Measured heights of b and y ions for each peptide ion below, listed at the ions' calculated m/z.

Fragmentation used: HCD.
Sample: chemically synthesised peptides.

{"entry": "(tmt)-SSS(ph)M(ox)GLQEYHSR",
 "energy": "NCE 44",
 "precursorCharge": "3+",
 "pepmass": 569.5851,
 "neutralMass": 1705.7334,
 "peak_list": [[175.1190, 810, "y1"], [200.1086, 250, "y3++"], [262.1510, 810, "y2"], [281.6403, 120, "y4++"], [317.2022, 500, "b1"], [399.2099, 730, "y3"], [404.2343, 240, "b2"], [410.1908, 30, "y6++"], [562.2732, 1000, "y4"], [691.3158, 840, "y5"], [775.2895, 140, "b5"], [819.3744, 800, "y6"], [932.4584, 60, "y7"], [989.4799, 60, "y8"]]}

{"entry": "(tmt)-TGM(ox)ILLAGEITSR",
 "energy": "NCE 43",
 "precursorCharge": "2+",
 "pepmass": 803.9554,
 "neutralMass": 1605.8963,
 "peak_list": [[175.1190, 1000, "y1"], [262.1510, 290, "y2"], [331.2179, 420, "b1"], [363.1987, 210, "y3"], [388.2393, 520, "b2"], [476.2827, 350, "y4"], [535.2748, 240, "b3"], [605.3253, 60, "y5"], [648.3588, 210, "b4"], [662.3468, 130, "y6"], [733.3839, 160, "y7"], [761.4429, 130, "b5"], [846.4680, 150, "y8"], [874.5269, 30, "b6"], [959.5520, 130, "y9"], [1072.6361, 90, "y10"]]}

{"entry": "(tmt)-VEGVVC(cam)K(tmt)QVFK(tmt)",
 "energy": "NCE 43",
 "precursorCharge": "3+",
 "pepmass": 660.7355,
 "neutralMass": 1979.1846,
 "peak_list": [[329.2386, 920, "b1"], [376.2757, 930, "y1"], [458.2812, 750, "b2"], [515.3027, 930, "b3"], [523.3442, 910, "y2"], [554.3682, 80, "y5++"], [614.3711, 1000, "b4"], [615.8677, 180, "b7++"], [622.4125, 480, "y3"], [634.3835, 170, "y6++"], [679.8970, 340, "b8++"], [683.9177, 110, "y7++"], [713.4395, 520, "b5"], [729.4312, 80, "b9++"], [733.4519, 170, "y8++"], [750.4711, 280, "y4"], [761.9626, 70, "y9++"], [802.9654, 30, "b10++"], [826.4839, 120, "y10++"], [873.4702, 180, "b6"], [1267.7596, 50, "y6"], [1366.8281, 50, "y7"]]}

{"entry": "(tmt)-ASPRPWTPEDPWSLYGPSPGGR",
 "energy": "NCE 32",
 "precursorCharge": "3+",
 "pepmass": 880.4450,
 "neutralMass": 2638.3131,
 "peak_list": [[175.1190, 38, "y1"], [301.2073, 38, "b1"], [570.2994, 38, "y6"], [626.3378, 38, "b9++"], [627.3209, 77, "y7"], [683.8513, 1000, "b10++"], [790.3842, 77, "y8"], [990.5003, 77, "y10"], [1273.6324, 346, "y12"]]}

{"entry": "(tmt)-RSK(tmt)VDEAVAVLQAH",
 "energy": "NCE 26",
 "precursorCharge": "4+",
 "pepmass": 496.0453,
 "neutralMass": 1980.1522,
 "peak_list": [[156.0768, 636, "y1"], [227.1139, 182, "y2"], [348.8904, 1000, "b5+++"], [391.9046, 182, "b6+++"], [415.5836, 182, "b7+++"], [448.6064, 364, "b8+++"], [468.2565, 91, "y4"], [472.2855, 364, "b9+++"], [505.3083, 364, "b10+++"], [543.0029, 182, "b11+++"], [585.6891, 364, "b12+++"], [609.3682, 182, "b13+++"], [707.9246, 91, "b9++"], [757.4587, 91, "b10++"]]}

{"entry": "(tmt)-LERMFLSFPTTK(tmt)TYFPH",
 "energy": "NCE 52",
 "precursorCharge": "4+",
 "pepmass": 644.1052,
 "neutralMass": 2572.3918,
 "peak_list": [[156.0768, 1000, "y1"], [253.1295, 250, "y2"], [314.7026, 110, "b3++"], [343.2543, 110, "b1"], [380.2229, 40, "b4++"], [453.7571, 80, "b5++"], [472.2969, 110, "b2"], [510.2991, 70, "b6++"], [553.8151, 190, "b7++"], [627.3493, 90, "b8++"], [637.3707, 20, "b12+++"], [675.8757, 20, "b9++"], [726.3995, 10, "b10++"], [759.4385, 20, "b4"], [906.5069, 20, "b5"], [1019.5909, 20, "b6"], [1106.6229, 40, "b7"], [1209.6685, 10, "b16++"], [1253.6914, 10, "b8"]]}

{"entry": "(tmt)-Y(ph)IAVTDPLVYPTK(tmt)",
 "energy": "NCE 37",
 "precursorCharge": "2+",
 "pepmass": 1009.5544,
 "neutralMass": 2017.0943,
 "peak_list": [[376.2757, 250, "y1"], [473.1999, 340, "b1"], [477.3234, 50, "y2"], [574.3762, 1000, "y3"], [586.2839, 250, "b2"], [657.3210, 430, "b3"], [737.4395, 540, "y4"], [756.3895, 290, "b4"], [836.5079, 100, "y5"], [857.4371, 60, "b5"], [949.5920, 20, "y6"], [972.4641, 710, "b6"], [1046.6448, 320, "y7"], [1069.5168, 10, "b7"], [1161.6716, 30, "y8"], [1182.6010, 80, "b8"], [1262.7194, 40, "y9"], [1281.6693, 50, "b9"], [1361.7878, 20, "y10"], [1432.8250, 10, "y11"], [1444.7327, 20, "b10"]]}

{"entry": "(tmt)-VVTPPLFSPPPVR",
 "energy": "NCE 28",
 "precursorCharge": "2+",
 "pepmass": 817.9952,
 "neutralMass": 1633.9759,
 "peak_list": [[175.1190, 80, "y1"], [329.2386, 690, "b1"], [428.3070, 580, "b2"], [468.2929, 30, "y4"], [529.3547, 1000, "b3"], [553.8215, 150, "y10++"], [565.3456, 170, "y5"], [652.3777, 50, "y6"], [799.4461, 50, "y7"], [836.5443, 30, "b6"], [983.6127, 70, "b7"], [1009.5829, 80, "y9"], [1070.6448, 220, "b8"], [1106.6357, 760, "y10"], [1207.6833, 300, "y11"], [1306.7518, 380, "y12"]]}